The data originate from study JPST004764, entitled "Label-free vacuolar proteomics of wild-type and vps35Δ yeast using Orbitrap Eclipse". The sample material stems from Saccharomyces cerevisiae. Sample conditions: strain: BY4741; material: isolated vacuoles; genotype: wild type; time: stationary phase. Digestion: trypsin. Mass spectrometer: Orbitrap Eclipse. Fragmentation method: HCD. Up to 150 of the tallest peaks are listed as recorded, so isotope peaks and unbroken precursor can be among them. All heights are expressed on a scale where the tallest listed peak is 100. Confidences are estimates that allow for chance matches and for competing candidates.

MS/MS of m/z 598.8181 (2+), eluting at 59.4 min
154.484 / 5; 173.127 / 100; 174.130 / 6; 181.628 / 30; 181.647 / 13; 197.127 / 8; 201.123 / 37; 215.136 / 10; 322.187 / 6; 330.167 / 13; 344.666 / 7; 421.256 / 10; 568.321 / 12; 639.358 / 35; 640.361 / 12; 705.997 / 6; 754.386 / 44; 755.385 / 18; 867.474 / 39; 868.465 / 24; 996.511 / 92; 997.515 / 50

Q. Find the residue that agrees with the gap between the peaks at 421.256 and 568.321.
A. Spacing 147.065 -> phenylalanine (F), residue mass 147.068.

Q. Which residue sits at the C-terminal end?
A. Arginine (R)

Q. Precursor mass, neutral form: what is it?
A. 1195.622 Da, from (m/z − 1.00728) × 2.

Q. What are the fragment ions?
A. y2 = 322.187, y3 = 421.256, y4 = 568.321, y5 = 639.358, y6 = 754.386, y7 = 867.474, y8 = 996.511, b2 = 201.123, b3 = 330.167, a2 = 173.127, a2 iso1 = 174.130, y5 iso1 = 640.361, y6 iso1 = 755.385, y8 iso1 = 997.515

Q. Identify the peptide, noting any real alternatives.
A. SIELDAFVFR (firm, 99%)

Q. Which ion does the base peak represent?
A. The ion a2 accounts for m/z 173.127: the first 2 residues (SI), charge 1+, minus CO.